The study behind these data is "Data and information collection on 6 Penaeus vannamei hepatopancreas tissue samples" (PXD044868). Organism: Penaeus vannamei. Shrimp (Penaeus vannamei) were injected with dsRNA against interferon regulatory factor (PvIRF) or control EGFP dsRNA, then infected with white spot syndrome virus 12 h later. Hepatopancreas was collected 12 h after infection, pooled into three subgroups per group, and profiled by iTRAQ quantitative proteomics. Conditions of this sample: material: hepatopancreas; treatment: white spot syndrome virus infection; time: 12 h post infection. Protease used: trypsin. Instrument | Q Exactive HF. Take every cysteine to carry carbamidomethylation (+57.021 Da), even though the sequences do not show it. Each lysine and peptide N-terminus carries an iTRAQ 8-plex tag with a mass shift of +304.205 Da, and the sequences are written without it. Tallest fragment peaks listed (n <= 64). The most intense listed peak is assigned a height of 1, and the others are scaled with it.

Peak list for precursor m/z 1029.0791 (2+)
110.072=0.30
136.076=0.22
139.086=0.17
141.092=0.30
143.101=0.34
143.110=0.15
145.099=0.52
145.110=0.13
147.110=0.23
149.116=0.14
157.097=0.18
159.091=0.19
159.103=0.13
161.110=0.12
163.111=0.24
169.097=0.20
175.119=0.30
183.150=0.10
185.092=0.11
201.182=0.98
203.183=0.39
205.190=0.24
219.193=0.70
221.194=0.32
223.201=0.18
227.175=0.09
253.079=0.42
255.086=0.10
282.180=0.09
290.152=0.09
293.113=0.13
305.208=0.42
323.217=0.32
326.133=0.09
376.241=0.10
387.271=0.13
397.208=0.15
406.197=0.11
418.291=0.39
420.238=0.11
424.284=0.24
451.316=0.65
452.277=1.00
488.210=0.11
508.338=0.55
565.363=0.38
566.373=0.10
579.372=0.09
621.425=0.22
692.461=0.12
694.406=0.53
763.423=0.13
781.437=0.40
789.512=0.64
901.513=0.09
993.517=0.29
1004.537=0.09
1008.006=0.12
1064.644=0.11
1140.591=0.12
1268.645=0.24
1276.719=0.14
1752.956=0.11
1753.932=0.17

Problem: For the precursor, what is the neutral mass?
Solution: Evaluating 2 × (m/z − 1.00728) gives 2056.144 Da.

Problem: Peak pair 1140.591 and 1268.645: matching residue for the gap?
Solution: Observed difference: 128.054. Matching residue: glutamine (Q). Residue mass: 128.059.

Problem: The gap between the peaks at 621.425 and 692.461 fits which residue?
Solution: Delta = 71.036; match: alanine (A) (residue mass 71.037).

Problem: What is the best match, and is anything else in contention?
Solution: FLESPDFQPAIGK
How sure: 99%

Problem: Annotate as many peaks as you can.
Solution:
ion	m/z
internal-PAI	282.180
a1	424.284
y1	451.316
b1	452.277
internal-PDFQ	488.210
y2	508.338
b2	565.363
y3	621.425
y4	692.461
b3	694.406
b4-H2O	763.423
b4	781.437
y5	789.512
b6	993.517
y7	1064.644
b7	1140.591
b8	1268.645
y9	1276.719

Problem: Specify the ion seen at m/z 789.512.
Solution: It is y5 at m/z 789.512: the last 5 residues (PAIGK), charge 1+.